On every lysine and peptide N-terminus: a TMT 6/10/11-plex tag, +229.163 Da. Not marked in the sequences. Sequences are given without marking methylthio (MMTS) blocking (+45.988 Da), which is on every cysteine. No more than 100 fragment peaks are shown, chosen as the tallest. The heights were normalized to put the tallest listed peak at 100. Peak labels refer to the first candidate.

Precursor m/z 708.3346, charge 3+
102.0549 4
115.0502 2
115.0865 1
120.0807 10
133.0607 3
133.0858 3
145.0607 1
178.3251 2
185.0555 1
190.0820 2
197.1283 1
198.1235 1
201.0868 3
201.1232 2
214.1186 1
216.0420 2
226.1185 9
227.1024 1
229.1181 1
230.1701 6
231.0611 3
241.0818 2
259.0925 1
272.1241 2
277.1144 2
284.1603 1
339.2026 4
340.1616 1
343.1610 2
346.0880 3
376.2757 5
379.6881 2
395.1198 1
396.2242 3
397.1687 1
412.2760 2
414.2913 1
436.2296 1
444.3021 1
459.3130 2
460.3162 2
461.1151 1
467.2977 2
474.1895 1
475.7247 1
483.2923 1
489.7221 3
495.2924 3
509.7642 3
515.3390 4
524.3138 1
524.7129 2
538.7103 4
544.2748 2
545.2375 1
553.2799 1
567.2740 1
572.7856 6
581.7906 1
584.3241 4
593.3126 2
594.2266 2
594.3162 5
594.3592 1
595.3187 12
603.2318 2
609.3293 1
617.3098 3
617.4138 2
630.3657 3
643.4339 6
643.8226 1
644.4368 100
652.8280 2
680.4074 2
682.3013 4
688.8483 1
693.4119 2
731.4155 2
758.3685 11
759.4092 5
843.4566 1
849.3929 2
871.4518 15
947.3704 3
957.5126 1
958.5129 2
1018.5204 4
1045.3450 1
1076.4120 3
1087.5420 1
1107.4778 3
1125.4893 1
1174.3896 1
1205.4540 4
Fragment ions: 133.0607: y2 +GG; 190.0820: y3 +G; 277.1144: y4 +S; 444.3021: b2 +TL; 515.3390: b3 +A; 758.3685: b4 +Y[Phospho]; 871.4518: b5 +L; 1018.5204: b6 +F; 115.0502: y2-H2O; 1087.5420: b7-H2O; 843.4566: a5; 102.0549: E immonium; 120.0807: F immonium; 216.0420: Y(ph) immonium; 230.1701: tag ion
Candidates:
1) TLAY[Phospho]LFSGAAAAAEAESGGG - 90%
Modifications: phosphorylation on Y4
Chemical formula: C87[13C]4H141N21[15N]O34P
Bond coverage: 8 of 19
Precursor neutral mass: 2121.982 Da
Cleavage: one end was not made by the enzyme
Order taken from the database: T1-L2, S7-E16

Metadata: The sample under study is from Mus musculus. Tissue proteins extracted, trypsin digested, TMT 10-plex labeled and pooled; acetyl-lysine immunoaffinity enrichment, then TiO2 phosphopeptide enrichment of flow-through; 2D nanoLC-MS/MS on Dionex UltiMate 3000 with Orbitrap Fusion Lumos, MS2 quantification. Enzyme used for proteolysis: trypsin. Data acquired on Orbitrap Fusion Lumos.